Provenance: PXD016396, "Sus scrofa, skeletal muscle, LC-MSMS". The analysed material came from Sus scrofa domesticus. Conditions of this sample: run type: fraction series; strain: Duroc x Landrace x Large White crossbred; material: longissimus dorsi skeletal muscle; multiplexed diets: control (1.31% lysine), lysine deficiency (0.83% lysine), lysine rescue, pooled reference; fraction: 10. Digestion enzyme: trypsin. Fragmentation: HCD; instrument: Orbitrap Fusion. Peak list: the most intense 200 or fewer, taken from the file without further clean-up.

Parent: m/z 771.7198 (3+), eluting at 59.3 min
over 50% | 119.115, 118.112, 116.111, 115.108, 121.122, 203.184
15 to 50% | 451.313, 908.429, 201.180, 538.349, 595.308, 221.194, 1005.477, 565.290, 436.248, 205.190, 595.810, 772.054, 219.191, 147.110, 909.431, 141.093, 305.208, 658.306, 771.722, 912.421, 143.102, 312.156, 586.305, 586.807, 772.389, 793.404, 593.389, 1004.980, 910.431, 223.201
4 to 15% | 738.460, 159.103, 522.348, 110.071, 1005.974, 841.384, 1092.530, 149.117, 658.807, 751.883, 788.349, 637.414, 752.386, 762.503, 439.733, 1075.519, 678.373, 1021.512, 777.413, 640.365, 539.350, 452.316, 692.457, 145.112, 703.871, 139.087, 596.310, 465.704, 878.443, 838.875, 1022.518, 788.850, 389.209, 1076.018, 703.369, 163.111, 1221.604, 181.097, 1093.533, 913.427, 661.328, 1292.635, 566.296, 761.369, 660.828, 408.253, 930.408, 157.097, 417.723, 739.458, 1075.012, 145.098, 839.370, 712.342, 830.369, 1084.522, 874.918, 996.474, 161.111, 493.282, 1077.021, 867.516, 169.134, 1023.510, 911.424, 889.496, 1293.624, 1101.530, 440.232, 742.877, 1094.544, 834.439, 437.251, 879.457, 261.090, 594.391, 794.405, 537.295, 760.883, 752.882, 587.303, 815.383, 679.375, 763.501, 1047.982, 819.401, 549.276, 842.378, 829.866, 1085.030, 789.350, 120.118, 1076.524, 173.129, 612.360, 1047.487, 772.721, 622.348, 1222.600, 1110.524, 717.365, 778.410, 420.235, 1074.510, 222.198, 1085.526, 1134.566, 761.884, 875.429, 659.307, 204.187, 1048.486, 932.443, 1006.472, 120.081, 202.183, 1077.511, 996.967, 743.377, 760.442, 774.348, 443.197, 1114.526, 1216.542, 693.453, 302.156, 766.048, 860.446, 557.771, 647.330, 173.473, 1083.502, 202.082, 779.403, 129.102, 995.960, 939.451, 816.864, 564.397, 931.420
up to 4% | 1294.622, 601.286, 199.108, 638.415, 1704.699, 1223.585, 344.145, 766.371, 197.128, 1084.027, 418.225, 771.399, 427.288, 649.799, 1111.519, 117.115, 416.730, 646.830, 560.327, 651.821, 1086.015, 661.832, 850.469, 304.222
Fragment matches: no assignments
Proposed sequence: no peptide assigned